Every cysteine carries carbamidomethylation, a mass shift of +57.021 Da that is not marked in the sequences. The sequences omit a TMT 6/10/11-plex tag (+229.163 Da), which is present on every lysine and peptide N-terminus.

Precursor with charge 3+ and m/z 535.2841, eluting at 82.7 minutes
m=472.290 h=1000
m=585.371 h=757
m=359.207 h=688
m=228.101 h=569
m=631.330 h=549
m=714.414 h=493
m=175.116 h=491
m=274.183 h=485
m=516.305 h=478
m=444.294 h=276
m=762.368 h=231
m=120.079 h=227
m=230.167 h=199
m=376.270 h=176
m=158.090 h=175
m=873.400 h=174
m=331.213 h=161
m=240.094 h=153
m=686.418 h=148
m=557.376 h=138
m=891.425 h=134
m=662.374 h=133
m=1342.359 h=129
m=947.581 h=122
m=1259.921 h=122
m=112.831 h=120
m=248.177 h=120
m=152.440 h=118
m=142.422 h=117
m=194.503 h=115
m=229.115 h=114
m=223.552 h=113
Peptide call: ELLEQMDLEVR (0.99)
Precursor mass error: -11.5 ppm
Explained intensity: 73%
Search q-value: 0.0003
Measured neutral mass: 1602.830 Da
Marked peaks:
472.290: b2+
585.371: b3+
359.207: b1+
631.330: y5+
714.414: b4+
175.116: y1+
274.183: y2+
516.305: y4+
444.294: a2+
762.368: y6+
230.167: tag ion
158.090: y1-NH3+
873.400: y7-NH3+
331.213: a1+
686.418: a4+
557.376: a3+
229.115: DL internal

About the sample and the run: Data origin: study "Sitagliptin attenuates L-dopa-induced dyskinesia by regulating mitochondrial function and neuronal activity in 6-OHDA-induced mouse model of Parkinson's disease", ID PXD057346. Sampled organism(s): Mus musculus. Sample conditions: run type: fraction series; material: striatum; mixed conditions: vehicle + L-dopa and sitagliptin + L-dopa; fraction: fraction 09. The digestion used trypsin. Acquired on Orbitrap Exploris 240 with HCD.